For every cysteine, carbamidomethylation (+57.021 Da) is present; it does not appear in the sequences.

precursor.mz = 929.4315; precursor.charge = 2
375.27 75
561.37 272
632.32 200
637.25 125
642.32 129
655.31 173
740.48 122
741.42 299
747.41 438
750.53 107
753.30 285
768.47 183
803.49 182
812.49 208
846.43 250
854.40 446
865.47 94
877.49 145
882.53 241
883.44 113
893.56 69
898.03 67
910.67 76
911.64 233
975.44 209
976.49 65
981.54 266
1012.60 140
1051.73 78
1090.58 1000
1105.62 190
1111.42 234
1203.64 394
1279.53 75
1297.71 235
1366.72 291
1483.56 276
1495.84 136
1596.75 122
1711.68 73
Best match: SFQEYIDEVDAWIDK
Probability: 99%
Monoisotopic mass: 1856.8469 Da
Precursor error: +0.9 ppm
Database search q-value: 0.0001
Taxon: Bacillus subtilis
Order not shown by the fragments: S1-F2
Matched peaks: y3 at 375.27, y4 at 561.37, y5 at 632.32, b5-H2O at 637.25, b5 at 655.31, a6 at 740.48, y6 at 747.41, b6-H2O at 750.53, b6 at 768.47, y13-H2O²⁺ at 803.49, y13²⁺ at 812.49, y7 at 846.43, b7-H2O at 865.47, y8 at 975.44, y8 iso1 at 976.49, b8 at 1012.60, y9 at 1090.58, b9 at 1111.42, y10 at 1203.64, b11-H2O at 1279.53, b11 at 1297.71, y11 at 1366.72, b12 at 1483.56, y12 at 1495.84, b13 at 1596.75, b14 at 1711.68

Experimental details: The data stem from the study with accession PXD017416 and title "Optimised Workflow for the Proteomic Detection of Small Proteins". Taxonomy: Bacillus subtilis subsp. subtilis str. 168. Sample conditions: strain: 168 trp+; material: cells; extract: trypsin digest; method: LTQ Orbitrap Elite, CID. Cleavage enzyme: trypsin. Fragmentation method: CID. Low-resolution MS/MS; allow 0.5 m/z on fragment masses.